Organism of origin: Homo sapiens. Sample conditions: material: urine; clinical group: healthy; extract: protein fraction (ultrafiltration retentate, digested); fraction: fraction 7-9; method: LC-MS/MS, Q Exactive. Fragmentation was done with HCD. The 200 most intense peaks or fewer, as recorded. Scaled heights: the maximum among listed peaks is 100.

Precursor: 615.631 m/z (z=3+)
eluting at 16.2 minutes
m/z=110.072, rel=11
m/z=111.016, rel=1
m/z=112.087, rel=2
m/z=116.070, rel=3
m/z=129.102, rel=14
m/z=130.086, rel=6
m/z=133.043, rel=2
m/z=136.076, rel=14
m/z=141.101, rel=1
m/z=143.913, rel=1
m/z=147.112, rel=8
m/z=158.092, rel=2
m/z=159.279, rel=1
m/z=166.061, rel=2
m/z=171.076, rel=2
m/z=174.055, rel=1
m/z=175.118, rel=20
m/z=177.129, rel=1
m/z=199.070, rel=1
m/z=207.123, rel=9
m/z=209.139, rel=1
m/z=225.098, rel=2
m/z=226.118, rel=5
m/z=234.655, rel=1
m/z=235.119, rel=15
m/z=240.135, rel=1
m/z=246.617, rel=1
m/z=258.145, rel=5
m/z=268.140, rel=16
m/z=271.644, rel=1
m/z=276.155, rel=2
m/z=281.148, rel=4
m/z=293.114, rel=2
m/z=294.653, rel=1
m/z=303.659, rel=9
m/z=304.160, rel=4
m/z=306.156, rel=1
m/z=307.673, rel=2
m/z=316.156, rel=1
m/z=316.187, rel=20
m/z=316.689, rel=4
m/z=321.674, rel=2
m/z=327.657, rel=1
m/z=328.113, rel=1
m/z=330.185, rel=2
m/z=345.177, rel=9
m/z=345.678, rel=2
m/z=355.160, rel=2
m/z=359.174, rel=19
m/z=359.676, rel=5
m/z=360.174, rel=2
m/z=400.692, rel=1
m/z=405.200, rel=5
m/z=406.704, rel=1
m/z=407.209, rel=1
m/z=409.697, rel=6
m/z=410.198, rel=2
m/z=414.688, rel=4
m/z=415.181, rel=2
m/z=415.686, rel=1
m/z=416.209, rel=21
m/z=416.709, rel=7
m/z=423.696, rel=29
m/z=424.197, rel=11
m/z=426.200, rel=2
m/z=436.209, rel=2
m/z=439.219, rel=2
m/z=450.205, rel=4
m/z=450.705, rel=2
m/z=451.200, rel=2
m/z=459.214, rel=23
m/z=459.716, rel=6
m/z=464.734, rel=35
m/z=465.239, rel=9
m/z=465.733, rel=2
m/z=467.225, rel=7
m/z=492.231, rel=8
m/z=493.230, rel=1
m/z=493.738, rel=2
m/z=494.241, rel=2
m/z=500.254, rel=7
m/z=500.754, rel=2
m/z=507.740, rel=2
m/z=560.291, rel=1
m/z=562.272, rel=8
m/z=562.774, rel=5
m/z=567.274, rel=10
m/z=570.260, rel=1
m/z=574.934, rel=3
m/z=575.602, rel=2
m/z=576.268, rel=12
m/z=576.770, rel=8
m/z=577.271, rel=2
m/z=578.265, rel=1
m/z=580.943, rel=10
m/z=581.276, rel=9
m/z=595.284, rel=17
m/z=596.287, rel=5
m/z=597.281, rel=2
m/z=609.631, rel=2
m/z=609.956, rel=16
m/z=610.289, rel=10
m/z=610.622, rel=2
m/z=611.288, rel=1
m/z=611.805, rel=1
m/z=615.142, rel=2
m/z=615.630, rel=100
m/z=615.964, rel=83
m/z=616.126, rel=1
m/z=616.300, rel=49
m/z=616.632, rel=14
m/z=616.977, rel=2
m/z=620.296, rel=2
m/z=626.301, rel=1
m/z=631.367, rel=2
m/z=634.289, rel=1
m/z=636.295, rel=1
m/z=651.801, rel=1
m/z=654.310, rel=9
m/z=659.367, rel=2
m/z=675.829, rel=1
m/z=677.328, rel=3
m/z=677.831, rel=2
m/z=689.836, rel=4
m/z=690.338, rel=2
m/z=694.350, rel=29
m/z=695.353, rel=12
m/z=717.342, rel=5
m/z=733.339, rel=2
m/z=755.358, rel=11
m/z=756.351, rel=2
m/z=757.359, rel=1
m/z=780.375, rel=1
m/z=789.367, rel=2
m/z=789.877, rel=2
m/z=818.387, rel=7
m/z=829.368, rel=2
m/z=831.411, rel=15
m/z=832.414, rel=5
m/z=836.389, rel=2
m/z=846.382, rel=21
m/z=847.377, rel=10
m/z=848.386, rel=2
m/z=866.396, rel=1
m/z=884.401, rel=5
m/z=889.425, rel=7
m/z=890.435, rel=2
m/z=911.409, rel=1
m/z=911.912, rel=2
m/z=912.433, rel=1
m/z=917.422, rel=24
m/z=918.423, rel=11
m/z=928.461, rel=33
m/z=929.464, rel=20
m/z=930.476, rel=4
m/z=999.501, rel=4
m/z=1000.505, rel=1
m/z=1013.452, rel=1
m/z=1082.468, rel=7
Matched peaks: 110.072: imm H, 112.087: imm R-17, 136.076: imm Y, 158.092: y1-17, 175.118: y1, 207.123: internal PH-28, 225.098: internal HS, 226.118: internal PQ, 235.119: internal PH, 246.617: b4^2, 268.140: b2, 293.114: internal YE, 306.156: internal APH, 355.160: internal PQE, 359.174: b6^2, 359.676: b6^2 iso1, 360.174: b6^2 iso2, 405.200: b3, 414.688: b7-18^2, 415.181: b7-17^2, 415.686: b7-17^2 iso1, 416.209: y6^2, 416.709: y6^2 iso1, 423.696: b7^2, 424.197: b7^2 iso1, 426.200: internal PQEA, 459.214: b8^2, 459.716: b8^2 iso1, 464.734: y7^2, 465.239: y7^2 iso1, 467.225: y3, 492.231: b4, 493.230: b4 iso1, 500.254: y8^2, 500.754: y8^2 iso1, 507.740: b9^2, 576.268: b10^2, 576.770: b10^2 iso1, 577.271: y4-18, 595.284: y4, 596.287: y4 iso1, 609.631: precursor-18^3, 609.956: precursor-17^3, 610.289: precursor-17^3 iso1, 610.622: precursor-17^3 iso2, 615.630: precursor^3, 615.964: precursor^3 iso1, 616.300: precursor^3 iso2, 616.632: precursor^3 iso3, 620.296: y10-17^2, 677.328: y11^2, 677.831: y11^2 iso1, 689.836: b12^2, 690.338: b12^2 iso1, 694.350: y5, 695.353: y5 iso1, 717.342: b6, 780.375: y13-18^2, 818.387: a7, 831.411: y6, 832.414: y6 iso1, 846.382: b7, 889.425: a8, 890.435: a8 iso1, 917.422: b8, 918.423: b8 iso1, 928.461: y7, 929.464: y7 iso1, 999.501: y8, 1000.505: y8 iso1
Proposed sequence: [Gln->pyro-Glu]-QRHSPQEAPHVQYER, confident, 99%
Monoisotopic mass: 1843.8714 Da
Order not fixed by the main ion series: Q1-R2, P5-Q6, Y13-E14